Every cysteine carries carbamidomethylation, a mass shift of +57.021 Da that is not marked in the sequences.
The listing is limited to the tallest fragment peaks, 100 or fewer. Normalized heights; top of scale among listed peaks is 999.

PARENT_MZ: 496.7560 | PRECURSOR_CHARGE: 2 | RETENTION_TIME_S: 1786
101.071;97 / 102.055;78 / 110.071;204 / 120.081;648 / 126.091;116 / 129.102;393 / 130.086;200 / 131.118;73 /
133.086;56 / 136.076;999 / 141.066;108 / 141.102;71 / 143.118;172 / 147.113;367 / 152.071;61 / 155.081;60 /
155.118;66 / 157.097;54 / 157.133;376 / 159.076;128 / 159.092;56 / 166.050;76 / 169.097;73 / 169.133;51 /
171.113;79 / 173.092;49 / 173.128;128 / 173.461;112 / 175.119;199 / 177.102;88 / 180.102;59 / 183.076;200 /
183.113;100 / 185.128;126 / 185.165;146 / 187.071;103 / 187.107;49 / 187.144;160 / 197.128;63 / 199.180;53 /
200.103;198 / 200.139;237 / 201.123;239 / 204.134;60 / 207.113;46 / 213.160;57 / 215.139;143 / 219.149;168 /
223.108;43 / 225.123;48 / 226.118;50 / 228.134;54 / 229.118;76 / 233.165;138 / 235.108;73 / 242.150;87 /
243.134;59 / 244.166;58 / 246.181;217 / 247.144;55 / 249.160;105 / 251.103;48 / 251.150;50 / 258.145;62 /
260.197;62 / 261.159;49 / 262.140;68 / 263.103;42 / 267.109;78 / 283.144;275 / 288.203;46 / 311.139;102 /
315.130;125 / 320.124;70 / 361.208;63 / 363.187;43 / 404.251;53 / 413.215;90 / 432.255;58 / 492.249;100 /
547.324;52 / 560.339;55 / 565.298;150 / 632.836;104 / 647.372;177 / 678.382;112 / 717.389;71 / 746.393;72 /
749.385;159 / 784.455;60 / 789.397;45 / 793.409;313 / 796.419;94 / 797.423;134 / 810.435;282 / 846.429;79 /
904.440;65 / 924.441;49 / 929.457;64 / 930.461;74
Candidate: AQDLGFDVK
ID confidence: confident, 99%
Bonds covered: 6 of 8 | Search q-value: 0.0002 | Neutral mass: 991.497 Da
Peak annotations: 101.071 -> Imm-Q, 120.081 -> Imm-F, 129.102 -> y1-H2O, 130.086 -> y1-NH3, 147.113 -> y1, 183.076 -> b2-NH3, 200.103 -> b2, 246.181 -> y2, 315.130 -> b3, 320.124 -> GFD internal, 361.208 -> y3, 565.298 -> y5, 678.382 -> y6, 793.409 -> y7, 904.440 -> y8-NH3

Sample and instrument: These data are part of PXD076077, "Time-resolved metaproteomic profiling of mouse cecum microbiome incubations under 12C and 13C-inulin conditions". Proteolysis: trypsin. MS2 spectra: HCD, acquired on Orbitrap Fusion.